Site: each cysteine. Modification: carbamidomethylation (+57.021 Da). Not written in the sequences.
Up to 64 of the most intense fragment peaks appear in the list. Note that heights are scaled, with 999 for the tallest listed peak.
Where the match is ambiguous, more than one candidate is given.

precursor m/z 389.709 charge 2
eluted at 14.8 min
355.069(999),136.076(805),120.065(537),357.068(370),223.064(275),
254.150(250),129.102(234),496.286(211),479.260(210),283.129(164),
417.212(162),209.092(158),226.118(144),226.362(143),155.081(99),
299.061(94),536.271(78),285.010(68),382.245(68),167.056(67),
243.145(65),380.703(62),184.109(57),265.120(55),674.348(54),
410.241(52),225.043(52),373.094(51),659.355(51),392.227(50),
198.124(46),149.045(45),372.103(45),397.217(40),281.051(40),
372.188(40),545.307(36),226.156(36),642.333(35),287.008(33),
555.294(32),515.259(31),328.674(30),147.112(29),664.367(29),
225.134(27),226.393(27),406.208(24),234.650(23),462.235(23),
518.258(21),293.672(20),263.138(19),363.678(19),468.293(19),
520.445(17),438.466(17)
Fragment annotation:
- imm Y, 136.076
- y(1), 120.065
- internal PGV, 254.150
- b(5), 496.286
- b(5)-NH3, 479.260
- y(2), 283.129
- internal PGVY, 417.212
- b(2)-NH3, 226.118
- y(5), 536.271
- internal KPGV, 382.245
- b(2), 243.145
- parent-H2O++, 380.703
- y(2)-H2O, 265.120
- b(6), 659.355
- b(4), 397.217
- y(6), 664.367
- b(2)-H2O, 225.134
- y(5)-H2O, 518.258
- a(5), 468.293
Peptide candidates:
#1 NKPGVYT (confidence 95%)
Formula: C35H55N9O11
Theoretical neutral mass: 777.4021 Da
Bond coverage: 5 of 6
Cleavage: one end was not made by the enzyme
Order not shown by the fragments: P3-G4

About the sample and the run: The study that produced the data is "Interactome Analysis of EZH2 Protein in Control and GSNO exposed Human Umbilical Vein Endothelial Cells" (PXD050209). In terms of species, the sample is from Homo sapiens. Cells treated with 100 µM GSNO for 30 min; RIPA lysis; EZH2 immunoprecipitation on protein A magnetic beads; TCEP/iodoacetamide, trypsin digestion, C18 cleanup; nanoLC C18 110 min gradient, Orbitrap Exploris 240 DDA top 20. Experimental condition: strain: HUVEC; material: endothelial cell lysate; extract: EZH2 immunoprecipitate. Protease used: trypsin. Measured on Orbitrap Exploris 240 (HCD).